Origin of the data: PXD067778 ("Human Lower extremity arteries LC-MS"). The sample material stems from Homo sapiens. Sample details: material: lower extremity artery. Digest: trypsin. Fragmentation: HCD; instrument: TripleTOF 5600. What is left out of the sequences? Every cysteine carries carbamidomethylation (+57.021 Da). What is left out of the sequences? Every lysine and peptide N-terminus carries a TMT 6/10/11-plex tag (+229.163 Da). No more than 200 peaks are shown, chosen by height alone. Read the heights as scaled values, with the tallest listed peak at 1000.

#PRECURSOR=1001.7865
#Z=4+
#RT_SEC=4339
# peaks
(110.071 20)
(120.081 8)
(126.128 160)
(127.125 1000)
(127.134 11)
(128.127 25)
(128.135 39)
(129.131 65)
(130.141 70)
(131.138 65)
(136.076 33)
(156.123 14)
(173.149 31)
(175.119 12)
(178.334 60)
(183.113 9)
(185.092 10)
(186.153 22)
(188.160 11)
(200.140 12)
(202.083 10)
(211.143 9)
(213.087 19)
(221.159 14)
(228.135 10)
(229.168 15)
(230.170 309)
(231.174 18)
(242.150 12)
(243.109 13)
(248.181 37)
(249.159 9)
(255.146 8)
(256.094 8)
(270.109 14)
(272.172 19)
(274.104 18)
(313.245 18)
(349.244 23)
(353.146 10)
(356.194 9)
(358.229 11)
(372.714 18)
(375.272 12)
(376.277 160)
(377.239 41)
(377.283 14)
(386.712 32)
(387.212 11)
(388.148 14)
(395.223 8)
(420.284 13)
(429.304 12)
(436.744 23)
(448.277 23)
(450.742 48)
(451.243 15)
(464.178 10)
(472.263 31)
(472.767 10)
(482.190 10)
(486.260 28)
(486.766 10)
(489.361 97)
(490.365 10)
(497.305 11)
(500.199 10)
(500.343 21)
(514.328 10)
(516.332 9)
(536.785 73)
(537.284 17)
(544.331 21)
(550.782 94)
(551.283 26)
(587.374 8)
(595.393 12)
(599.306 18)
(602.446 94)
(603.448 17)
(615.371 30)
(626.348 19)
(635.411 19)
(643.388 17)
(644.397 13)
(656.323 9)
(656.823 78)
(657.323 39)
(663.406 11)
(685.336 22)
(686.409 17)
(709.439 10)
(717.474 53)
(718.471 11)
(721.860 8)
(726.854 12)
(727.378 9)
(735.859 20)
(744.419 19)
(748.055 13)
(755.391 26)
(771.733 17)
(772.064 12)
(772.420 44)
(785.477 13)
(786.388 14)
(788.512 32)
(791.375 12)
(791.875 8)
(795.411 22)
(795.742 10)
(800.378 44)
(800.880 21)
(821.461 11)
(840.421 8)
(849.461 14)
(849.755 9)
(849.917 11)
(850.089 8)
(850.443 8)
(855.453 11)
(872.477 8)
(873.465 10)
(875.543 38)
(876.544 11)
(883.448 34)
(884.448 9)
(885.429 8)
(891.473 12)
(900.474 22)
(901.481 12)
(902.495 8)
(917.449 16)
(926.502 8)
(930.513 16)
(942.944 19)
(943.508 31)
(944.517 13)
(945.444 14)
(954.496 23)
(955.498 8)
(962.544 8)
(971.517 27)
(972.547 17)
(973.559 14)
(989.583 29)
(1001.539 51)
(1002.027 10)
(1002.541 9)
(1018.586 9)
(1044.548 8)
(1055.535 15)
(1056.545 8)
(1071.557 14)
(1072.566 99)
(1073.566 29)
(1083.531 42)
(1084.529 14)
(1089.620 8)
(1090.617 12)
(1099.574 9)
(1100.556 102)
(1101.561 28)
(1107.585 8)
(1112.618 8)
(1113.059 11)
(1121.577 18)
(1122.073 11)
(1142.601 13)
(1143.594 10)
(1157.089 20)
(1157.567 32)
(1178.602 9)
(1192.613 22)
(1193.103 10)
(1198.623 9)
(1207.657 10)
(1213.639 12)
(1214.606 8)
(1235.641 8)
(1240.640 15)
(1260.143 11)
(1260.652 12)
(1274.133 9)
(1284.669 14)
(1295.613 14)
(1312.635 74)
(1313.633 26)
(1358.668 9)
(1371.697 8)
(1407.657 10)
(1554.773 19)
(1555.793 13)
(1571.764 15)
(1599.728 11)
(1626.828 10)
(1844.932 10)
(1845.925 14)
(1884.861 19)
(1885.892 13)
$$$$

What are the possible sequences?
- QREEQAEPDGTEVADKAAYLQNLNSADLLK, 0.99

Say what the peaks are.
- 126.128: tag reporter
- 127.125: tag reporter
- 127.134: tag reporter
- 128.127: tag reporter
- 128.135: tag reporter
- 129.131: tag reporter
- 130.141: tag reporter
- 131.138: tag reporter
- 136.076: Y immonium
- 185.092: internal-PD-28
- 200.140: internal-NL-28
- 202.083: internal-NS
- 213.087: internal-PD
- 228.135: internal-NL
- 230.170: intact tag
- 231.174: intact tag isotope
- 242.150: internal-LQ
- 243.109: internal-QN
- 249.159: b2-17^2+
- 256.094: internal-DGT-18
- 270.109: internal-PDG
- 274.104: internal-DGT
- 356.194: internal-LQN
- 358.229: b1
- 376.277: y1
- 377.283: y1 isotope
- 386.712: b4^2+
- 387.212: b4^2+ isotope
- 388.148: internal-NSAD
- 429.304: internal-KA
- 450.742: b5^2+
- 451.243: b5^2+ isotope
- 486.260: b6^2+
- 486.766: b6^2+ isotope
- 489.361: y2
- 490.365: y2 isotope
- 497.305: b2-17
- 500.199: internal-PDGTE
- 500.343: internal-KAA
- 514.328: b2
- 544.331: internal-ADK
- 550.782: b7^2+
- 551.283: b7^2+ isotope
- 599.306: b8^2+
- 602.446: y3
- 603.448: y3 isotope
- 615.371: internal-ADKA
- 626.348: b3-17
- 656.823: b9^2+
- 657.323: b9^2+ isotope
- 663.406: internal-KAAY
- 685.336: b10^2+
- 717.474: y4
- 726.854: b11-18^2+
- 735.859: b11^2+
- 744.419: a4
- 748.055: b16^3+
- 755.391: b4-17
- 771.733: b17^3+
- 772.064: b17^3+ isotope
- 772.420: b4
- 788.512: y5
- 791.375: b12-18^2+
- 791.875: b12-18^2+ isotope
- 795.411: b18^3+
- 795.742: b18^3+ isotope
- 800.378: b12^2+
- 800.880: b12^2+ isotope
- 849.917: b13^2+
- 872.477: a5
- 875.543: y6
- 876.544: y6 isotope
- 883.448: b5-17
- 884.448: b5-17 isotope
- 885.429: b14^2+
- 900.474: b5
- 901.481: b5 isotope
- 942.944: b15^2+
- 954.496: b6-17
- 955.498: b6-17 isotope
- 971.517: b6
- 989.583: y7
- 1072.566: a7
- 1073.566: a7 isotope
- 1083.531: b7-17
- 1084.529: b7-17 isotope
- 1100.556: b7
- 1101.561: b7 isotope
- 1113.059: b16-17^2+
- 1121.577: b16^2+
- 1122.073: b16^2+ isotope
- 1157.089: b17^2+
- 1192.613: b18^2+
- 1274.133: b19^2+
- 1295.613: b9-17
- 1312.635: b9
- 1313.633: b9 isotope

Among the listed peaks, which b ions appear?
b1, b2, b4, b5, b6, b7, b8, b9, b10, b11, b12, b13, b14, b15, b16, b17, b18 and b19.

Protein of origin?
Myosin-1 (MYH1, P12882), residues 371 to 400.

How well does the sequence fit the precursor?
Theory gives m/z 1001.7849; the error is then +1.5 ppm.